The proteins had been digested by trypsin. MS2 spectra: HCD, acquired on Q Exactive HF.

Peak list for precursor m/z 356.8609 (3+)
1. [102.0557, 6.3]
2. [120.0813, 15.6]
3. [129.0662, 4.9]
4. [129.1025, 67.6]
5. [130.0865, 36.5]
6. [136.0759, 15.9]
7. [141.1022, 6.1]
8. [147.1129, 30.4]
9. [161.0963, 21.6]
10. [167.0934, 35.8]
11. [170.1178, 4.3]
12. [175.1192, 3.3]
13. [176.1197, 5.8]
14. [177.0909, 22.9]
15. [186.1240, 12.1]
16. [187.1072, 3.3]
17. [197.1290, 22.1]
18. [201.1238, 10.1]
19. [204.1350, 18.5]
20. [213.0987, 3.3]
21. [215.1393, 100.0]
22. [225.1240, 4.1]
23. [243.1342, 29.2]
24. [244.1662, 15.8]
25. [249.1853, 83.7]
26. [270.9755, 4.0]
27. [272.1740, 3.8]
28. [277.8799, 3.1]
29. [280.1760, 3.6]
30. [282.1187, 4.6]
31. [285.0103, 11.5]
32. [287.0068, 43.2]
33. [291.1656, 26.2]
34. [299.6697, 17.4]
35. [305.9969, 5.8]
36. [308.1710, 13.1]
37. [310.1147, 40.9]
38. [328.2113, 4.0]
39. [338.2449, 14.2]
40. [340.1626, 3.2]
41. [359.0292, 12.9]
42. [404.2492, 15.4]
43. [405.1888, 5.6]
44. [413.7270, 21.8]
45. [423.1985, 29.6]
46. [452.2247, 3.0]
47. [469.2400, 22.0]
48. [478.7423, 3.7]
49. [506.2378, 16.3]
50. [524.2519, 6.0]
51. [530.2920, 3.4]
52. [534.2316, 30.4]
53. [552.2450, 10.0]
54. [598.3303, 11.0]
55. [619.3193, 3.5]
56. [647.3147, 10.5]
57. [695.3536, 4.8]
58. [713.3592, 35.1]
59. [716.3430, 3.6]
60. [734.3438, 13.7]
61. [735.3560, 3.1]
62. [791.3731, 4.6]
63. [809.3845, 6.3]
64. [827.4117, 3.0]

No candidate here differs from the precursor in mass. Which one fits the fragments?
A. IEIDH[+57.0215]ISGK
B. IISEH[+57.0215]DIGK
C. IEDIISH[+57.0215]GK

Chosen: A (IEIDH[+57.0215]ISGK).

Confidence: probable
Peak identities:
m/z 215.1393: a2
m/z 129.1025: y1-H2O
m/z 130.0865: y1-NH3
m/z 713.3592: y6
m/z 147.1129: y1
m/z 423.1985: internal-IDH[+57.0215]
m/z 243.1342: b2
m/z 291.1656: y3
m/z 469.2400: y8-H2O(2+)
m/z 413.7270: y7(2+)
m/z 204.1350: y2
m/z 299.6697: y5(2+)
m/z 404.2492: y4
m/z 186.1240: y2-H2O
m/z 598.3303: y5
m/z 647.3147: b5-H2O
m/z 552.2450: internal-EIDH[+57.0215]
m/z 102.0557: immonium E
m/z 695.3536: y6-H2O
m/z 225.1240: b2-H2O
m/z 187.1072: y2-NH3
m/z 452.2247: internal-H[+57.0215]ISG